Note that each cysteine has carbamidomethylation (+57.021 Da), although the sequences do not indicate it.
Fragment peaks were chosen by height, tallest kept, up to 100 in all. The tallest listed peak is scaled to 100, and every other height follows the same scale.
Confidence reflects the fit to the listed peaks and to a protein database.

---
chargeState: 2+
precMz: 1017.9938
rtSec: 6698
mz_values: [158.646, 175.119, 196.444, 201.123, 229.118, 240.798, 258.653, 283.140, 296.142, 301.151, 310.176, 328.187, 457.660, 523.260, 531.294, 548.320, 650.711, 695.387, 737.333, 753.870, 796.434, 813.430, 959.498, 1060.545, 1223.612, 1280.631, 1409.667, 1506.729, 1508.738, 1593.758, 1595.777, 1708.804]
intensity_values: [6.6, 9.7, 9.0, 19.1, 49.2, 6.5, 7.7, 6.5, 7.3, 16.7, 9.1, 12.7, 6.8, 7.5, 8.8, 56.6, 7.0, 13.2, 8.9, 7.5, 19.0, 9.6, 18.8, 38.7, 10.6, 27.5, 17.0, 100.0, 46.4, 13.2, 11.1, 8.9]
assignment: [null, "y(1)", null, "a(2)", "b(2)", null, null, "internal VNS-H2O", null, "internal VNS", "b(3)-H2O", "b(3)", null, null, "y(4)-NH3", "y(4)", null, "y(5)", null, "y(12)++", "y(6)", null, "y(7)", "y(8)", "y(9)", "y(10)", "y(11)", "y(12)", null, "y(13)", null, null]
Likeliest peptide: VEVNSPEGYTYTFPIYR
P(correct): 0.99
Close rivals: none
Chemical formula: C95H135N21O29 | Precursor error: -0.2 ppm | Share of listed intensity explained: 76% | Cleavages seen: 13 of 16 | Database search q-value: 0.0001 | Protein: Arachidonate 15-lipoxygenase type B (LOC115591227, A0A671X1D3) | Position in protein: 80-96 | Order not fixed by the main ion series: V1-E2, P14-Y16

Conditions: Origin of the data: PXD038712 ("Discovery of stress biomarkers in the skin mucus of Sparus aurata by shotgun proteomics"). The biological material was derived from Sparus aurata. Sample conditions: material: skin mucus; treatment: hypoxia. The sample was digested using trypsin. Mass spectrometer used: Q Exactive.